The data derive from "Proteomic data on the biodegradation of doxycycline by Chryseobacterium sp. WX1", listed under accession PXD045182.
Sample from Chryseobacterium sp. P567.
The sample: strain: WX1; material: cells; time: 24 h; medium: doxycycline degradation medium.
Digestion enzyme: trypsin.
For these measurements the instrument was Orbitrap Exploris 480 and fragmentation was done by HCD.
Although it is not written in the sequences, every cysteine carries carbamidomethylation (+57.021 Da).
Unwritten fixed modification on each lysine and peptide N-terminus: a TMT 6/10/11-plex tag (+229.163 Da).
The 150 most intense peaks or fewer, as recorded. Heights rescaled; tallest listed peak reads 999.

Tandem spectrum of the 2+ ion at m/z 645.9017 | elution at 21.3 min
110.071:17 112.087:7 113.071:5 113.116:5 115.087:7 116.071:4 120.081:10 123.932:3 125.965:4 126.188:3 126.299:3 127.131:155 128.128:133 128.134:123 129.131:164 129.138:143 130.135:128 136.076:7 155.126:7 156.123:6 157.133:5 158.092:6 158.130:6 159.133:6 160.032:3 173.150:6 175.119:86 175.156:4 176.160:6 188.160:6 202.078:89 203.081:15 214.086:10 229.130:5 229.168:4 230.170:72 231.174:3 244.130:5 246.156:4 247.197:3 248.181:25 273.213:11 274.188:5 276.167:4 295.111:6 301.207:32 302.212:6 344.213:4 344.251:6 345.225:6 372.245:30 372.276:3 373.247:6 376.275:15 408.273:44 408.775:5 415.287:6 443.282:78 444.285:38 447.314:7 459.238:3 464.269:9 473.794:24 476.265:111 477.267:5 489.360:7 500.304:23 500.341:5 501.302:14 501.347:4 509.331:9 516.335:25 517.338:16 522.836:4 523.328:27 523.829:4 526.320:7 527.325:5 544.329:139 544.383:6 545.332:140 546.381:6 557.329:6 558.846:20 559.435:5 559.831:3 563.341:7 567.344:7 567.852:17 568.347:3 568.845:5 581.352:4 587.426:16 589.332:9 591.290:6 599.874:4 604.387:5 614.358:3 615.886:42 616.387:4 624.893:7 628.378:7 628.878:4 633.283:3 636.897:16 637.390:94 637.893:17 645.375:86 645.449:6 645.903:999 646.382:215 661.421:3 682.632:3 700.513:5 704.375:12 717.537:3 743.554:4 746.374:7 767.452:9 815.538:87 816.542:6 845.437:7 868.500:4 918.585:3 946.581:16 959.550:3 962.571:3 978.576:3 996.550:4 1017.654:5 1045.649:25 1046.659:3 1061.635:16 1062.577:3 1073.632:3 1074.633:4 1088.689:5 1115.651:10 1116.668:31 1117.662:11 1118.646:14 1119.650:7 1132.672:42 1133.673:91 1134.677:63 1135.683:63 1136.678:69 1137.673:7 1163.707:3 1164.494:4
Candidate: KLDMVAR - very strong, 99%
Mods: only the fixed ones
Molecular formula: C51[13C]8H105N13[15N]2O14S
Monoisotopic mass: 1289.7895 Da
Mass error: -0.5 ppm
Share of listed intensity explained: 57%
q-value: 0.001
Precursor neutral mass: 1289.789 Da
Stretches of unproven order: none
Marked peaks: 175.119 y1, 246.156 y2, 345.225 y3, 476.265 y4, 591.290 y5, 704.375 y6, 587.426 b1, 700.513 b2, 815.538 b3, 946.581 b4, 473.794 b4^2+, 1045.649 b5, 523.328 b5^2+, 558.846 b6^2+, 158.092 y1-NH3, 229.130 y2-NH3, 459.238 y4-NH3, 559.435 a1, 918.585 a4, 1017.654 a5, 636.897 precursor-H2O^2+, 637.390 precursor-NH3^2+, 645.903 precursor^2+, 112.087 imm. R-NH3, 230.170 whole tag, 127.131 tag reporter, 128.128 tag reporter, 128.134 tag reporter, 129.131 tag reporter, 129.138 tag reporter, 130.135 tag reporter, 231.174 whole tag isotope, 477.267 y4 isotope, 523.829 b5^2+ isotope, 637.893 precursor-NH3^2+ isotope, 816.542 b3 isotope, 1046.659 b5 isotope